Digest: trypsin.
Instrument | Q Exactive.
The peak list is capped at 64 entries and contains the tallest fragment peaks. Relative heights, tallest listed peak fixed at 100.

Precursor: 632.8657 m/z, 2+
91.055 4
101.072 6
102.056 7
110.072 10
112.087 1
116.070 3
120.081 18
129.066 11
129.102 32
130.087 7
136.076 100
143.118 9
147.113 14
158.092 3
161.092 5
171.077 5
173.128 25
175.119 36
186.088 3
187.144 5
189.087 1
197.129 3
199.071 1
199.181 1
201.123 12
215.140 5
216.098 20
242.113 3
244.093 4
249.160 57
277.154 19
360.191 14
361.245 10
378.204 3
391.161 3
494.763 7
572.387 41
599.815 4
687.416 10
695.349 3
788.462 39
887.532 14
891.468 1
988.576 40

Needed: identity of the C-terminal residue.
Arginine (R).

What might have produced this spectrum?
YLTVTDGLVKR
Confidence: 99%

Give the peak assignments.
ion	m/z
y1	175.119
y5	572.387
y6	687.416
y7	788.462
y8	887.532
y9	988.576
b2	277.154
b3	378.204
y1-NH3	158.092
b3-H2O	360.191
a2	249.160
int(TV-CO)	173.128
int(LT-CO)	187.144
int(LT-H2O)	197.129
int(TV)	201.123
int(LT)	215.140
immonium R-NH3	112.087
immonium Y	136.076

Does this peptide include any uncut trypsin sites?
Total missed: 1 (after K10).

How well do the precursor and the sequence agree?
The calculated m/z comes out at 632.8666, for an error of -1.5 ppm.

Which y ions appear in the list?
y1, y5, y6, y7, y8 and y9.